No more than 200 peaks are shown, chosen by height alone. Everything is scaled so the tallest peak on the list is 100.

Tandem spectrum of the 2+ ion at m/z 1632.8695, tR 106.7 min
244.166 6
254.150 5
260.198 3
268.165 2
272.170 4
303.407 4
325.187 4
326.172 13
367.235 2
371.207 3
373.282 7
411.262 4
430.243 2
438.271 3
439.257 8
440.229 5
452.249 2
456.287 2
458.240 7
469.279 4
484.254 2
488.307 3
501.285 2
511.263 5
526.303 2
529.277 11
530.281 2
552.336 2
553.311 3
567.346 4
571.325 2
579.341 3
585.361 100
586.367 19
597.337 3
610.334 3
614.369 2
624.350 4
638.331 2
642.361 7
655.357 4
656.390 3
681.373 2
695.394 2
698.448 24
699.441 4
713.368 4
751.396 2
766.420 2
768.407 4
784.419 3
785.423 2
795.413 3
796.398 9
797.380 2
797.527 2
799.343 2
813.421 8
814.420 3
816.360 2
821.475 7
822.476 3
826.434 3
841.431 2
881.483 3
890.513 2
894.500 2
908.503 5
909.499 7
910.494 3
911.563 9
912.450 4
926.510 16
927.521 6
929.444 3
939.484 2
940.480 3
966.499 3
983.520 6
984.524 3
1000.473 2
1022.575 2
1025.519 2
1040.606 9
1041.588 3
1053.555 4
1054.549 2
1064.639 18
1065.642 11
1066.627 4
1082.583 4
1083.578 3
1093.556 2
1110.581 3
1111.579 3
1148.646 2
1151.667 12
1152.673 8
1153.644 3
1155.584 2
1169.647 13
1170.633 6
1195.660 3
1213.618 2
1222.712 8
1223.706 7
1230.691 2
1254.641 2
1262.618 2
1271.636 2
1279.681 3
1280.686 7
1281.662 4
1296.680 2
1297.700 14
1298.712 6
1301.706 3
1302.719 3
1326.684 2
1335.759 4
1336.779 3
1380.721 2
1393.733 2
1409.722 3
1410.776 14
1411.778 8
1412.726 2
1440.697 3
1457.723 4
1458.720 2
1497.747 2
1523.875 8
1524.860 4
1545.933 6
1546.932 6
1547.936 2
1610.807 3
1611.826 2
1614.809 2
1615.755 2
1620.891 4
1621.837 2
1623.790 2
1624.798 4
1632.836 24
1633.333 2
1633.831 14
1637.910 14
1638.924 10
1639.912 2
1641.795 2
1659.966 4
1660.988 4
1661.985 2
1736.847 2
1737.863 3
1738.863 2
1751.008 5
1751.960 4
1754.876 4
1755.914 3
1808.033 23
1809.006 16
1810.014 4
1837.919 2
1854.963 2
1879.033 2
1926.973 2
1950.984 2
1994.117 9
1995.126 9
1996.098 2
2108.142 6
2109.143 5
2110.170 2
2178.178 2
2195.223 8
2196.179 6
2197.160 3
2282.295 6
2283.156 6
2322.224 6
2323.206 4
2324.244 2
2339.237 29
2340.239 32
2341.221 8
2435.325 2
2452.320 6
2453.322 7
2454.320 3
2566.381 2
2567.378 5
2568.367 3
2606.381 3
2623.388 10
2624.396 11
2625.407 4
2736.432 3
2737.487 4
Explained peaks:
260.198 → y2 +LK
373.282 → y3 +I
488.307 → y4 +D
585.361 → y5 +P
698.448 → y6 +I
797.527 → y7 +V
911.563 → y8 +N
1040.606 → y9 +E
1169.647 → y10 +E
1297.700 → y11 +Q
1410.776 → y12 +L
1523.875 → y13 +L
1637.910 → y14 +N
1751.008 → y15 +L
1808.033 → y16 +G
1994.117 → y17 +W
2108.142 → y18 +N
2339.237 → y21 +GSS
2452.320 → y22 +I
2566.381 → y23 +N
2623.388 → y24 +G
2736.432 → y25 +L
458.240 → b4
529.277 → b5 +A
642.361 → b6 +L
813.421 → b8 +GN
926.510 → b9 +I
983.520 → b10 +G
1271.636 → b13 +SSN
1457.723 → b14 +W
1854.963 → b18
567.346 → y5-H2O
1022.575 → y9-H2O
1279.681 → y11-H2O
1280.686 → y11-NH3
1620.891 → y14-NH3
2178.178 → y19-NH3
2322.224 → y21-NH3
2435.325 → y22-NH3
2606.381 → y24-NH3
254.150 → b3-H2O
440.229 → b4-H2O
511.263 → b5-H2O
624.350 → b6-H2O
681.373 → b7-H2O
795.413 → b8-H2O
796.398 → b8-NH3
908.503 → b9-H2O
909.499 → b9-NH3
966.499 → b10-NH3
1053.555 → b11-NH3
1440.697 → b14-NH3
1610.807 → b16-NH3
1837.919 → b18-NH3
1950.984 → b19-NH3
244.166 → a3
430.243 → a4
501.285 → a5
614.369 → a6
326.172 → int. IPD
371.207 → int. LWA
439.257 → int. IPDI
469.279 → int. NLLQ
530.281 → b5 isotope
586.367 → y5 isotope
814.420 → b8 isotope
927.521 → b9 isotope
984.524 → b10 isotope
1298.712 → y11 isotope
1411.778 → y12 isotope
1458.720 → b14 isotope
1638.924 → y14 isotope
1995.126 → y17 isotope
2109.143 → y18 isotope
2340.239 → y21 isotope
2453.322 → y22 isotope
2454.320 → y22 2nd isotope
2567.378 → y23 isotope
2568.367 → y23 2nd isotope
2624.396 → y24 isotope
2625.407 → y24 2nd isotope
Top candidate: ASLWALGNIGSSNWGLNLLQEENVIPDILK [0.99]
Mods: none; Molecular formula: C148H234N38O45; Intensity explained: 59%; Backbone bonds with an ion: 24 of 29; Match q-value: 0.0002; Protein: Rapamycin-insensitive companion of mTOR (RICTOR, Q6R327); Protein positions: 925-954; Organism: Homo sapiens; Order taken from the database: A1-W4, L29-K30

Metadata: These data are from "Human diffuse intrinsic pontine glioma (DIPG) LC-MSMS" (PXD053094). Organism(s): Homo sapiens. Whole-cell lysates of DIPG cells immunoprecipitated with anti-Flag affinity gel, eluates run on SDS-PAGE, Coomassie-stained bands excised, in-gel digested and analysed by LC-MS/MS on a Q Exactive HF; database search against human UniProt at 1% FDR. Sample conditions: material: anti-Flag immunoprecipitate from whole-cell lysate; extract: Flag affinity pull-down, SDS-PAGE gel bands. Digestion was done with trypsin. Acquisition: HCD on Q Exactive HF.